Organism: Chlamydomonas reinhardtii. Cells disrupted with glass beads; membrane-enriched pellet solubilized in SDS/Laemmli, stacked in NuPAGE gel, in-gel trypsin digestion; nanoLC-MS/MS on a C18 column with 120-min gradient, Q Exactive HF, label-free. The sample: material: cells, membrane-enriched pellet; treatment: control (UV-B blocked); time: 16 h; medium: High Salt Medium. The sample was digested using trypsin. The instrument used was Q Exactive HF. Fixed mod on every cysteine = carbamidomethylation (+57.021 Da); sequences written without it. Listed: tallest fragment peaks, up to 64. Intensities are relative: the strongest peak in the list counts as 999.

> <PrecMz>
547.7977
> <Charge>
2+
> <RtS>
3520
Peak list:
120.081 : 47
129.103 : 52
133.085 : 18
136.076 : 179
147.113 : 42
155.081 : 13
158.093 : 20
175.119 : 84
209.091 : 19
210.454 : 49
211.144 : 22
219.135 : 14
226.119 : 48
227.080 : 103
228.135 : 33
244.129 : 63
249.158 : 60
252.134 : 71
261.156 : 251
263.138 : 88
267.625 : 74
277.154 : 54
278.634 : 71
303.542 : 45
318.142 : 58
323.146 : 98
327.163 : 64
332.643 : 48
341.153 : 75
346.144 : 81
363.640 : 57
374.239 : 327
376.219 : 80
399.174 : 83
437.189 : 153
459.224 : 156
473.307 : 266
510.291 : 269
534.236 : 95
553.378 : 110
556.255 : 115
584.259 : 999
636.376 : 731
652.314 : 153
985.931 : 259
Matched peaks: y1 +K = 147.113; y2 +N = 261.156; y3 +I = 374.239; y4 +V = 473.307; y5 +Y = 636.376; b3 +(pyro)-QAY = 346.144; b4 +L = 459.224; y1-H2O = 129.103; y2-NH3 = 244.129; a2 = 155.081; a3 = 318.142; Imm-Y = 136.076
Likeliest peptide: (pyro)-QAYLYVINK (prob. 99%)
PTMs: cyclisation to pyroglutamate on the N-terminus
Formula: C53H79N11O14
Theoretical neutral mass: 1093.5808 Da
Mass error: +0.0 ppm
Cleavages seen: 6 of 8
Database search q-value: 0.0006
Taxon: Chlamydomonas reinhardtii